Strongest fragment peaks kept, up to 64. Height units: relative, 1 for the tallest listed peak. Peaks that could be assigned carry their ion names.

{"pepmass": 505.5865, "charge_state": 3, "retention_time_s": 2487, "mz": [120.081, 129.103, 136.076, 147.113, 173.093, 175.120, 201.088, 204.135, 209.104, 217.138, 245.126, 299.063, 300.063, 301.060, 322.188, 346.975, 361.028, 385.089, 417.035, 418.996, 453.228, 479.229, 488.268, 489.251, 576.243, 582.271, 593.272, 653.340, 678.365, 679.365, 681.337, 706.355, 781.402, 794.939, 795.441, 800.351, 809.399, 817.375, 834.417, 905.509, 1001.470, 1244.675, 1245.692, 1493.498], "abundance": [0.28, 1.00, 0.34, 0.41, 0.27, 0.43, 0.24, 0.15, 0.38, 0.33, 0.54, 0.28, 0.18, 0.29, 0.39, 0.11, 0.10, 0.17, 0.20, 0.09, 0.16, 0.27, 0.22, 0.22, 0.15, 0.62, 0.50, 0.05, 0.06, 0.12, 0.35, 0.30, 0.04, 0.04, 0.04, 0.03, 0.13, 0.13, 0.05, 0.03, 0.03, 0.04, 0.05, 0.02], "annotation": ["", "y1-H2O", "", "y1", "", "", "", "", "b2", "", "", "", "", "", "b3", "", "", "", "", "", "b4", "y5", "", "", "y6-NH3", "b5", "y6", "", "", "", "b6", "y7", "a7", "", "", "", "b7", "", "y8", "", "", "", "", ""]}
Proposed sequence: AHIMEVQINGGSMK
Confidence in the match: 0.99
Mods: none
Molecular formula: C63H107N19O20S2
Precursor error: -0.3 ppm
Intensity explained: 48%
Bonds covered: 9 of 13
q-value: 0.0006
Organism: Plasmodium falciparum

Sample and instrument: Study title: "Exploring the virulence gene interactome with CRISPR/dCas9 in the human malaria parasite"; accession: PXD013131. In terms of species, the sample is from Plasmodium falciparum 3D7. Sample conditions: strain: 3D7. Protein digestion was performed with trypsin. Fragmentation by HCD; spectra measured on Q Exactive HF-X.